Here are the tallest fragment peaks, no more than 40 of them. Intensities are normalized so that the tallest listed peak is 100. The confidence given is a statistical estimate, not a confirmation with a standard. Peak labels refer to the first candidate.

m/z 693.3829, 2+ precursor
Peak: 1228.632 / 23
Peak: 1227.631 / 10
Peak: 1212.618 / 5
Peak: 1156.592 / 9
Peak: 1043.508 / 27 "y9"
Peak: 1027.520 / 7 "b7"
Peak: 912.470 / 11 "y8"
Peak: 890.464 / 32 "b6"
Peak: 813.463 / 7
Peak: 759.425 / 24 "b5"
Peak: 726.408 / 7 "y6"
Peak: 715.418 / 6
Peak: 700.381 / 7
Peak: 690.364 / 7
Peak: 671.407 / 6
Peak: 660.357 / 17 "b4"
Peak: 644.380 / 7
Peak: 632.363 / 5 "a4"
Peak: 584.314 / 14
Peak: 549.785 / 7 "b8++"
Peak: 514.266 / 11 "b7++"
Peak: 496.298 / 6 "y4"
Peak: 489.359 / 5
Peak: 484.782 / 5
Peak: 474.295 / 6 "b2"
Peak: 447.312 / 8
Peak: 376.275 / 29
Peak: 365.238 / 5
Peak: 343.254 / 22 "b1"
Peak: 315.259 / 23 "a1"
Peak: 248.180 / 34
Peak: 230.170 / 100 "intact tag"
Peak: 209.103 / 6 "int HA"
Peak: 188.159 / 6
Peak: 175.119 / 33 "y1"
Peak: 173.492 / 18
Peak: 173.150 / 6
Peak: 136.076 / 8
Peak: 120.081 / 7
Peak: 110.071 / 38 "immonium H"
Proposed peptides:
1) [+229.1629]-IMGEVMHALR 99%
PTMs: a TMT 6/10/11-plex tag on the N-terminus
Elemental formula: C57[13C]4H105N16[15N]O15S2
Monoisotopic mass: 1384.7522 Da
Matched intensity: 62%
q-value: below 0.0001
Residues whose order the peaks leave open: G3-E4

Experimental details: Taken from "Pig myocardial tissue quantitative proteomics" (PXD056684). Sample source (organism): Sus scrofa domesticus. Experimental condition: strain: Large White; material: myocardial tissue. Digestion protease: trypsin. MS instrument: Orbitrap Fusion | fragmentation: HCD.